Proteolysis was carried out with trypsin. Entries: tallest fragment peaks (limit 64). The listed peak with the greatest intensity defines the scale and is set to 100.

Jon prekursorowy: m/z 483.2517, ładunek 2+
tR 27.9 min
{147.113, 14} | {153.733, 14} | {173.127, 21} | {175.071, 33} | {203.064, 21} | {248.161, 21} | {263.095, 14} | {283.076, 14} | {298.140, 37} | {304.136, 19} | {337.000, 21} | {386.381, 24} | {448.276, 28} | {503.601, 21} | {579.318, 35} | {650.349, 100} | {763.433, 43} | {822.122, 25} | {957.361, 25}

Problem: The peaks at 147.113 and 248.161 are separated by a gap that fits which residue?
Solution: Measured gap 101.048 versus residue mass 101.048: a match to threonine (T).

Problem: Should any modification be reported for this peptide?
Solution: The answer is no.

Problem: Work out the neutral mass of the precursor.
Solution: 964.489 Da, found by subtracting 1.00728 from the m/z and multiplying the difference by 2.

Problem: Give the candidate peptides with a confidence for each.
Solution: {"DSLAMTVTK": "very high"}

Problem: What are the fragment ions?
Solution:
ion	m/z
y1	147.113
a2	175.071
b2	203.064
y2	248.161
b3-H2O	298.140
y4	448.276
y5	579.318
y6	650.349
y7	763.433

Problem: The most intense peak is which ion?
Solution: m/z 650.349 corresponds to y6, i.e. the last 6 residues (AMTVTK), charge 1+.

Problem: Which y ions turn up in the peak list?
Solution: y1, y2, y4, y5, y6 and y7.

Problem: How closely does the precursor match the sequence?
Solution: Theory gives m/z 483.2522; the error is then -1.1 ppm.